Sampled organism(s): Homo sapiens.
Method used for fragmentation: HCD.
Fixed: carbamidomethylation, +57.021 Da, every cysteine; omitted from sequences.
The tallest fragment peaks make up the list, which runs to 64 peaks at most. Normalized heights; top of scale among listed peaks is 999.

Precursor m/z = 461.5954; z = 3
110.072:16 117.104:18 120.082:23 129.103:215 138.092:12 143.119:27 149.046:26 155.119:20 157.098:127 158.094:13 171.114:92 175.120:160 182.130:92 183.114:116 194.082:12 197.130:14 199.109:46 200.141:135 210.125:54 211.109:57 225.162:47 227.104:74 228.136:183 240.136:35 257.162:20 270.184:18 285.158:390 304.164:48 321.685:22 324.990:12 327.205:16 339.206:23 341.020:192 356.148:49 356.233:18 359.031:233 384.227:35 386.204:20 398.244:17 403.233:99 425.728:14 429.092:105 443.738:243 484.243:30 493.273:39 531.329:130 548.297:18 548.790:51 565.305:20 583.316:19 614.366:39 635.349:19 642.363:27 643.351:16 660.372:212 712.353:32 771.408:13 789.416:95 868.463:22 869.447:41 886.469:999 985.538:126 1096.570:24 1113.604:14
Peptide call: IGVQVPEEKVER (0.99)
Molecular formula: C60H103N17O20
Theoretical neutral mass: 1381.7565 Da
Mass error: +5.7 ppm
Bond coverage: 11 of 11
Source protein: Glutathione S-transferase theta-2B (GSTT2B, P0CG30)
Residues: 123-134
Species: Homo sapiens
Measured neutral mass: 1381.764 Da
Ion assignments: {"129.103": "GV-CO internal", "143.119": "a2", "157.098": "GV internal", "158.094": "y1-NH3", "171.114": "b2", "175.120": "y1", "197.130": "VP internal", "199.109": "PE-CO internal", "200.141": "VQ-CO internal", "227.104": "PE internal", "228.136": "VQ internal", "257.162": "y4-H2O++", "270.184": "b3", "285.158": "GVQ internal", "304.164": "y2", "321.685": "y5-H2O++", "327.205": "VQV internal", "356.148": "PEE internal", "384.227": "GVQV internal", "386.204": "y3-NH3", "398.244": "b4", "403.233": "y3", "443.738": "y7++", "484.243": "PEEK internal", "493.273": "y8++", "531.329": "y4", "548.297": "y9-H2O++", "548.790": "y9-NH3++", "583.316": "PEEKV internal", "635.349": "y11++", "642.363": "y5-H2O", "643.351": "y5-NH3", "660.372": "y5", "712.353": "PEEKVE internal", "771.408": "y6-H2O", "789.416": "y6", "868.463": "y7-H2O", "869.447": "y7-NH3", "886.469": "y7", "985.538": "y8", "1096.570": "y9-NH3", "1113.604": "y9"}